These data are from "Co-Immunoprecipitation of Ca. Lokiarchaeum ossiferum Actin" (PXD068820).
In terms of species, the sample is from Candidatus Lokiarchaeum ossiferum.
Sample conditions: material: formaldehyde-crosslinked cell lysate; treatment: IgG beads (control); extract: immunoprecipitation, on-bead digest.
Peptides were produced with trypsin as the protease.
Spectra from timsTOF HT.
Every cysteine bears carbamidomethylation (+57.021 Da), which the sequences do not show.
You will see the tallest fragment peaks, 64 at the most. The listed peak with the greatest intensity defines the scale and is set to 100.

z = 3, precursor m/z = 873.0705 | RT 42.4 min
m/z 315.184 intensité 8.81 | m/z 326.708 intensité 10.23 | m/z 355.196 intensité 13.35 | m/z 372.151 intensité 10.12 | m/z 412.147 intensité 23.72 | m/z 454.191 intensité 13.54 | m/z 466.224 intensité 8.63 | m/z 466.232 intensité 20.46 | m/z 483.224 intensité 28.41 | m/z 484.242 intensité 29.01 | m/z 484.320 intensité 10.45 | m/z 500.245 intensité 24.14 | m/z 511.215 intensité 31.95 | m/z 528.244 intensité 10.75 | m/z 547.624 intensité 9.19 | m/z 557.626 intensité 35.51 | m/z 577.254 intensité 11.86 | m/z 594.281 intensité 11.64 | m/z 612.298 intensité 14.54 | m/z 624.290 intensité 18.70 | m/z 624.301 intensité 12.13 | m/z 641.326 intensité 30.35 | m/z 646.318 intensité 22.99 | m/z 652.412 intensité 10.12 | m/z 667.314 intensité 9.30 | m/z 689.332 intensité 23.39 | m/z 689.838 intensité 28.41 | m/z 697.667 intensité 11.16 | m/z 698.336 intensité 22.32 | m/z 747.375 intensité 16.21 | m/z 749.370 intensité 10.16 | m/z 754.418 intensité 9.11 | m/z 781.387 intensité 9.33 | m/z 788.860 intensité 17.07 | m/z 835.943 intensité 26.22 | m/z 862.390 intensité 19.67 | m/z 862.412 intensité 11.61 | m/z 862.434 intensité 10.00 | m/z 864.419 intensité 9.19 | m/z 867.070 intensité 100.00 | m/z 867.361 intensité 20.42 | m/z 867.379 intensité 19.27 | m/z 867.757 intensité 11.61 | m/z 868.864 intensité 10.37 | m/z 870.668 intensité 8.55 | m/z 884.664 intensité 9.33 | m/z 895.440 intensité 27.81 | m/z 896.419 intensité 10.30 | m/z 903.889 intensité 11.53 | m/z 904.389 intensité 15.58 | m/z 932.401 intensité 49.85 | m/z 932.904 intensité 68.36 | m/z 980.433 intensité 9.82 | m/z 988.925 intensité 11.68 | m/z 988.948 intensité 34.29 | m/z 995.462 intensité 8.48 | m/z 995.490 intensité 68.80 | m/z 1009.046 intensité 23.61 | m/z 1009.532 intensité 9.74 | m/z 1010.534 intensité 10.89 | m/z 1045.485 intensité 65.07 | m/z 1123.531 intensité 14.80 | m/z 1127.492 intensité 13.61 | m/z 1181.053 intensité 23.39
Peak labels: 594.281 (y5), 577.254 (y9++), 903.889 (y15++), 932.401 (y16++ +G), 988.948 (y17++ +I), 1045.485 (y18++ +I), 1123.531 (y20++ +GV), 1181.053 (y21++ +D), 372.151 (b4), 528.244 (b6 +GV), 641.326 (b7 +I), 754.418 (b8 +I), 980.433 (y17-NH3++), 412.147 (b5-NH3), 511.215 (b6-NH3), 624.301 (b7-NH3), 500.245 (a6), 867.070 (precursor-H2O+++), 867.379 (precursor-NH3+++), 904.389 (y15++ iso1), 932.904 (y16++ iso1)
Call: QGADGVIIGACHLGDCHYVEGNFK [highly likely, 90%]
Monoisotopic mass: 2616.1849 Da
Intensity explained: 45%
Bond coverage: 8 of 23
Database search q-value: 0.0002
Protein: F420-non-reducing hydrogenase vhc iron-sulfur subunit D (NEF87_002029, A0ABY6HQH3)
Residues the ladder does not order: Q1-A3, G5-V6, A10-D15, C16-V19, E20-K24